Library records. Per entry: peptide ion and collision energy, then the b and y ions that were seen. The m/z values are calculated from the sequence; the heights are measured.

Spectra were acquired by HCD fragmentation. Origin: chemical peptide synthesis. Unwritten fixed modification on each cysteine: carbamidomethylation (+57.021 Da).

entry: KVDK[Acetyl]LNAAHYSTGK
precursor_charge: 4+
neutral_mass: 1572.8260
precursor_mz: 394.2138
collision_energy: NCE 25
masses: [147.113,204.134,228.171,257.155,278.142,305.182,343.198,346.672,382.190,392.214,394.880,406.237,411.219,417.709,474.730,513.303,531.272,555.277,626.387,692.336,740.430,763.373,834.410]
heights: [70,80,40,90,10,60,110,320,300,150,60,20,30,549,919,999,110,270,130,250,10,170,30]
annotation: ["y1","y2","b2","b4²⁺","y5²⁺","y3","b3","y6²⁺","y7²⁺","y4","b10³⁺","b7²⁺","y11³⁺","y8²⁺","y9²⁺","b4","y10²⁺","y5","b5","y6","b6","y7","y8"]

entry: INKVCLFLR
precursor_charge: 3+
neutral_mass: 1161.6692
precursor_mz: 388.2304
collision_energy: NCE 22
masses: [175.119,228.134,288.203,354.697,435.271,468.278,525.300,548.355,615.328,708.386,807.455]
heights: [20,10,50,10,120,180,999,50,20,130,150]
annotation: ["y1","b2","y2","y5²⁺","y3","y7²⁺","y8²⁺","y4","b5","y5","y6"]

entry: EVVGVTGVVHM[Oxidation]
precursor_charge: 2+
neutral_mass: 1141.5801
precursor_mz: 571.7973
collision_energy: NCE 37
masses: [166.053,229.118,303.112,328.187,330.163,385.208,402.181,501.249,558.270,659.318,758.387,815.408,914.476]
heights: [220,629,999,40,30,130,330,50,250,539,60,330,120]
annotation: ["y1","b2","y2","b3","y6²⁺","b4","y3","y4","y5","y6","y7","y8","y9"]

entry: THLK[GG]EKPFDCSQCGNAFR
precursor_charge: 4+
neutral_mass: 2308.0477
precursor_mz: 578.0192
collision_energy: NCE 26
masses: [175.119,239.114,254.137,322.187,352.198,362.193,362.663,393.224,404.212,426.240,426.693,457.556,486.566,507.267,529.252,564.289,582.596,594.336,605.814,663.297,685.830,723.378,724.320,729.346,793.375,851.473,852.378,873.390,901.901]
heights: [70,160,30,170,50,20,160,280,40,50,20,70,70,300,200,969,120,30,280,60,450,70,999,460,509,30,100,60,50]
annotation: ["y1","b2","y4²⁺","y2","b3","b5²⁺","y6²⁺","y3","b9³⁺","b6²⁺","y7²⁺","b10³⁺","b11³⁺","y4","b12³⁺","y5","b13³⁺","b4","b9²⁺","b16³⁺","b10²⁺","b5","y6","b11²⁺","b12²⁺","b6","y7","b13²⁺","b14²⁺"]

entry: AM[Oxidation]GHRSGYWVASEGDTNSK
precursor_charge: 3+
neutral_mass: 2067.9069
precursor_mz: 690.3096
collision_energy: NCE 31
masses: [147.113,219.080,234.145,276.101,348.188,357.161,419.183,438.693,449.235,531.732,564.262,569.261,581.267,616.785,621.284,656.293,660.301,713.315,750.326,810.847,828.884,837.358,876.378,908.396,918.392,925.924,999.442,1007.464,1062.457,1161.526,1193.543,1232.563]
heights: [100,60,120,30,140,40,30,220,250,799,90,40,470,220,430,40,70,40,250,30,40,669,380,999,30,100,80,220,240,30,50,30]
annotation: ["y1","b2","y2","b3","y3","b7²⁺","y8²⁺","b8²⁺","y4","b9²⁺","y5","b5","b10²⁺","b11²⁺","y6","b6","b12²⁺","b7","y7","b15²⁺","y15²⁺","y8","b8","y9","b17²⁺","y17²⁺","y18²⁺","y10","b9","b10","y11","b11"]

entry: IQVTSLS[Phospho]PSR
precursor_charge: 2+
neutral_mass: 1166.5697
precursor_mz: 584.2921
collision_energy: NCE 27
masses: [175.119,242.150,341.218,359.204,414.187,442.266,463.721,526.202,527.750,529.298,639.286,726.318,827.366,906.433,926.434]
heights: [160,979,200,200,30,50,20,80,120,20,50,190,549,30,999]
annotation: ["y1","b2","b3","y3","y7²⁺","b4","y8²⁺","y4","y9²⁺","b5","y5","y6","y7","b8","y8"]

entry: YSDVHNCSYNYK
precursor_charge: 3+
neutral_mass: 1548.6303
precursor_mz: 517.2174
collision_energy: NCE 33
masses: [147.113,251.103,310.176,366.130,424.219,543.227,587.282,592.761,602.257,620.738,650.275,674.314,693.791,716.300,834.345,876.331,948.388,963.362,1085.447,1240.469]
heights: [270,120,280,30,160,819,110,440,10,20,300,130,999,10,150,20,380,50,100,40]
annotation: ["y1","b2","y2","b3","y3","y8²⁺","y4","y9²⁺","b5","b10²⁺","y10²⁺","y5","y11²⁺","b6","y6","b7","y7","b8","y8","b10"]

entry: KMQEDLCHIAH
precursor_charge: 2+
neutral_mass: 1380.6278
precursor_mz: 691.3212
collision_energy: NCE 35
masses: [156.077,227.114,260.143,340.198,388.201,433.203,477.257,517.244,521.726,561.753,578.268,613.786,627.274,632.271,637.287,745.355,750.372,865.398,905.386,994.441,1042.444,1122.500,1155.529,1226.566,1253.540]
heights: [999,589,60,120,50,10,110,20,200,20,40,40,50,70,70,60,70,80,190,100,210,70,120,100,90]
annotation: ["y1","y2","b2","y3","b3","y7²⁺","y4","b4","b8²⁺","y9²⁺","b9²⁺","b10²⁺","y10²⁺","b5","y5","b6","y6","y7","b7","y8","b8","y9","b9","b10","y10"]

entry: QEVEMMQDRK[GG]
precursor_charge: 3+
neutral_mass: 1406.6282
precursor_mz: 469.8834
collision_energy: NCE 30
masses: [258.108,261.156,330.675,357.177,396.195,417.257,461.715,486.219,532.284,574.247,617.260,660.342,791.383,922.423,1051.466]
heights: [220,70,50,150,180,140,120,260,559,110,150,999,569,210,60]
annotation: ["b2","y1","y4²⁺","b3","y5²⁺","y2","y6²⁺","b4","y3","b9²⁺","b5","y4","y5","y6","y7"]

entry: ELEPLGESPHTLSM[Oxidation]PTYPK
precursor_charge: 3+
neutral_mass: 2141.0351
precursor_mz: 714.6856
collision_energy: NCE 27
masses: [147.113,243.134,244.166,372.177,595.797,605.329,644.324,687.840,752.365,780.872,837.414,839.397,885.940,950.461,952.481,1053.529]
heights: [120,320,330,180,50,50,60,130,60,609,140,40,999,110,50,60]
annotation: ["y1","b2","y2","b3","y10²⁺","y5","y11²⁺","y12²⁺","y6","y14²⁺","y15²⁺","y7","y16²⁺","y17²⁺","y8","y9"]

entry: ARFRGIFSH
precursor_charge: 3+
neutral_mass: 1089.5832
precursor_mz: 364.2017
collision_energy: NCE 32
masses: [156.077,228.146,243.109,266.161,294.672,351.214,375.214,390.177,424.748,432.230,468.264,560.283,588.336,701.421,848.489]
heights: [999,70,130,100,130,140,20,90,170,70,260,20,20,30,40]
annotation: ["y1","b2","y2","b4²⁺","b5²⁺","b6²⁺","b3","y3","b7²⁺","y7²⁺","b8²⁺","y5","b5","b6","b7"]

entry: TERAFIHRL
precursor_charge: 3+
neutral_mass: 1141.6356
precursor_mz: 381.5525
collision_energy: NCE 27
masses: [213.135,229.622,231.098,269.677,288.203,303.156,378.729,387.199,425.262,456.780,458.236,521.301,538.346,605.304,685.414,718.388,756.452]
heights: [220,20,30,70,110,40,20,50,999,150,130,440,240,519,30,70,20]
annotation: ["y3²⁺","b4²⁺","b2","y4²⁺","y2","b5²⁺","y6²⁺","b3","y3","y7²⁺","b4","y8²⁺","y4","b5","y5","b6","y6"]